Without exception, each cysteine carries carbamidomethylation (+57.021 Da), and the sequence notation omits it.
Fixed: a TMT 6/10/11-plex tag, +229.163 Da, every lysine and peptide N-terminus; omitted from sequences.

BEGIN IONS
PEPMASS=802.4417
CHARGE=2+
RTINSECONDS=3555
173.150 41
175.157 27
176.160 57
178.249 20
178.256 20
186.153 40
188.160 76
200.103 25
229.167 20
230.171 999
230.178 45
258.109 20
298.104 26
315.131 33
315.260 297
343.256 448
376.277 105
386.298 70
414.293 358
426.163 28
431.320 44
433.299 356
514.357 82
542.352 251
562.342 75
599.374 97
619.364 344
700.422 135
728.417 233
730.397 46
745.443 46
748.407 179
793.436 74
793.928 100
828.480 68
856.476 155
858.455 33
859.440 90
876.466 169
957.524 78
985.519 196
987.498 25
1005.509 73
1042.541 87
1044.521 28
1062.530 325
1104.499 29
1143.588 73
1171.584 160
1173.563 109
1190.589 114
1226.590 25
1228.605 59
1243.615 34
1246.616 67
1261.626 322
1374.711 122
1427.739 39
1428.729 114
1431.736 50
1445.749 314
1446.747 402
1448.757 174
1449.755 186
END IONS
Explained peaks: 230.171 whole tag, 343.256 b1, 414.293 b2, 433.299 y2, 619.364 y4, 1062.530 y8, 1261.626 y10, 315.260 a1, 542.352 b3, 728.417 b5, 985.519 b7, 748.407 y5, 876.466 y6, 1171.584 b9, 856.476 b6, 700.422 a5, 1190.589 y9, 1173.563 y9-NH3, 376.277 y1, 793.928 p-NH3 2+, 599.374 b4, 859.440 y6-NH3, 1042.541 b8, 514.357 a3, 957.524 a7, 562.342 y3, 793.436 p-H2O 2+, 1005.509 y7, 1143.588 a9, 386.298 a2, 828.480 a6, 1228.605 b10, 730.397 y5-H2O, 1243.615 y10-H2O, 315.131 int QGE, 858.455 y6-H2O, 1044.521 y8-H2O, 987.498 y7-H2O, 200.103 int AQ, 258.109 int EQ
Peptide: LAQGEQEGEGK [high, 99%]
Mods: only the fixed ones; Explained intensity: 76%; Cleavages seen: 10 of 10; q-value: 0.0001; Taxon: Desulfitobacterium hafniense

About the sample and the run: In terms of species, the sample is from Desulfitobacterium hafniense DCB-2. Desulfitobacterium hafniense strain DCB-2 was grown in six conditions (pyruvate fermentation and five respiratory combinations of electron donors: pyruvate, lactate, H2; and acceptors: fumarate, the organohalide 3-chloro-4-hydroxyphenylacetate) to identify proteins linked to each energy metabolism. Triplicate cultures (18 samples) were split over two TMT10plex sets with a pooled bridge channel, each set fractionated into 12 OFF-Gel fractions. Experimental condition: strain: DCB-2; material: cells; extract: OFF-Gel peptide fraction; fraction: 01. The digest was prepared with trypsin. Data were collected with HCD fragmentation on Orbitrap Fusion Lumos.